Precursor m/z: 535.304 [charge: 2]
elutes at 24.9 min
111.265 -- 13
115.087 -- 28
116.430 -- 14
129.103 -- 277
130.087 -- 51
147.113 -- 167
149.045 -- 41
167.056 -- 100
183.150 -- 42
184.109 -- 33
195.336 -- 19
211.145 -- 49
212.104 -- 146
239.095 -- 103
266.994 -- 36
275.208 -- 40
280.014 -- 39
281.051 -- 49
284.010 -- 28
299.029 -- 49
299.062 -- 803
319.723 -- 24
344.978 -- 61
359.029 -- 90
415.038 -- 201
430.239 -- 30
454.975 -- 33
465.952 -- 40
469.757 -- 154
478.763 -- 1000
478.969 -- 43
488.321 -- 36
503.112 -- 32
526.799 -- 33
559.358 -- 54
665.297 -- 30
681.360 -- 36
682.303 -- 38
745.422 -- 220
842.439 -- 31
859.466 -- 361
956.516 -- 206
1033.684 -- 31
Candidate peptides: {"IPNGEANVKK": "99%"}
Modifications: none
Theoretical neutral mass: 1068.5928 Da
Bonds covered: 7 of 9
Organism: Homo sapiens
Order not fixed by the main ion series: G4-E5, N7-V8
Annotation: y1-18 (129.103) | y1-17 (130.087) | y1 (147.113) | a2 (183.150) | int(PN-28) (184.109) | b2 (211.145) | int(PN) (212.104) | y2 (275.208) | y8^2 (430.239) | y9-18^2 (469.757) | y9^2 (478.763) | y4 (488.321) | y5 (559.358) | y7 (745.422) | y8-17 (842.439) | y8 (859.466) | y9 (956.516)

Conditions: The sample analysed here came from Homo sapiens. The sample was digested using trypsin. The fragmentation method was HCD.